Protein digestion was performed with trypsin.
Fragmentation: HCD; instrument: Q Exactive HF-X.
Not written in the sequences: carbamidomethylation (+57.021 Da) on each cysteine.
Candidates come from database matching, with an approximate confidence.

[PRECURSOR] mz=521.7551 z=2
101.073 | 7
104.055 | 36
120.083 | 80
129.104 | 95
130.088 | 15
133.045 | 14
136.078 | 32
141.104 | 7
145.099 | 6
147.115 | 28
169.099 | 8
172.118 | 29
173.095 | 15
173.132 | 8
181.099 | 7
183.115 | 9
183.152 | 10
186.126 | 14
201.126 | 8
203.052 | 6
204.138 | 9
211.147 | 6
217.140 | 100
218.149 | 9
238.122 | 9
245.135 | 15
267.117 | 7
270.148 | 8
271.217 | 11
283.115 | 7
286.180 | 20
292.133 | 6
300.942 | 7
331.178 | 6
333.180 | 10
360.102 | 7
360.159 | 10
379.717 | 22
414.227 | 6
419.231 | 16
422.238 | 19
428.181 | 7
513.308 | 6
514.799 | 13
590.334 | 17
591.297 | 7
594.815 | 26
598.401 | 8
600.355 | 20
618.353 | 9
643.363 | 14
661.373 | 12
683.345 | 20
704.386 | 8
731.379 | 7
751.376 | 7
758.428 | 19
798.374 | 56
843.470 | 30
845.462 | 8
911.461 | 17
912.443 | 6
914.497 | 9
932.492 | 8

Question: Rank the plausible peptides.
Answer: {"MLDYTSQGK": "confident, 99%"}

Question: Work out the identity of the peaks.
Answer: 101.073 [Imm-Q], 104.055 [Imm-M], 129.104 [y1-H2O], 130.088 [y1-NH3], 136.078 [Imm-Y], 147.115 [y1], 186.126 [y2-H2O], 204.138 [y2], 217.140 [a2], 245.135 [b2], 419.231 [y4], 683.345 [y6], 798.374 [y7], 911.461 [y8]

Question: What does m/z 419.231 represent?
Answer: The ion at m/z 419.231 is y4, corresponding to the last 4 residues (SQGK), charge 1+.

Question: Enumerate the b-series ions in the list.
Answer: b2.

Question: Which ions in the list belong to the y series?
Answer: y1, y2, y4, y6, y7 and y8.

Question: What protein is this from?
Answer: Cysteine hydrolase (CNY62_12760, A0A1D2L5H9, Brochothrix thermosphacta), residues 38 to 46 (shared; other genes: 1).